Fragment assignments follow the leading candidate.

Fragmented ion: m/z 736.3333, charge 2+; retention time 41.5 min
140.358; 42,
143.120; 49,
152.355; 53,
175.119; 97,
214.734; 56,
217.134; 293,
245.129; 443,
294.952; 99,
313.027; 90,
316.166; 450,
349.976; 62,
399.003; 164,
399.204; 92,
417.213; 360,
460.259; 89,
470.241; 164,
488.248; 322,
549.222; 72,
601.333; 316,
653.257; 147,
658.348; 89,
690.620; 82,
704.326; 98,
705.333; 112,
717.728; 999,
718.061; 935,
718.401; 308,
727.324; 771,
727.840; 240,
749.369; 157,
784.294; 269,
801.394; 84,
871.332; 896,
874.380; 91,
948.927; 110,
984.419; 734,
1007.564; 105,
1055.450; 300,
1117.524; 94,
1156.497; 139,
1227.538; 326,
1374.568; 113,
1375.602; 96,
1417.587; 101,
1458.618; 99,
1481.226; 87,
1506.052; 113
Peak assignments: 175.119 y1+, 217.134 a2+, 245.129 b2+, 316.166 b3+, 399.204 b4-H2O+, 417.213 b4+, 470.241 b5-H2O+, 488.248 b5+, 601.333 b6+, 653.257 y5+, 727.324 prec-H2O++, 784.294 y6+, 801.394 b8-H2O+, 871.332 y7+, 984.419 y8+, 1055.450 y9+, 1156.497 y10+, 1227.538 y11+
What it could be:
1. PFATALSMSEM(+15.99)DR	99%
Modified residues: oxidation on M11
Calculated monoisotopic mass: 1470.6483 Da
Error: +2.5 ppm
Intensity explained: 56%
Backbone bonds with an ion: 8 of 12
Source protein: Trafficking protein particle complex subunit 12 (TRAPPC12, Q8WVT3)
Location: 293-305
Species: Homo sapiens

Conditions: Biological source: Homo sapiens. Precursor fragmentation: HCD.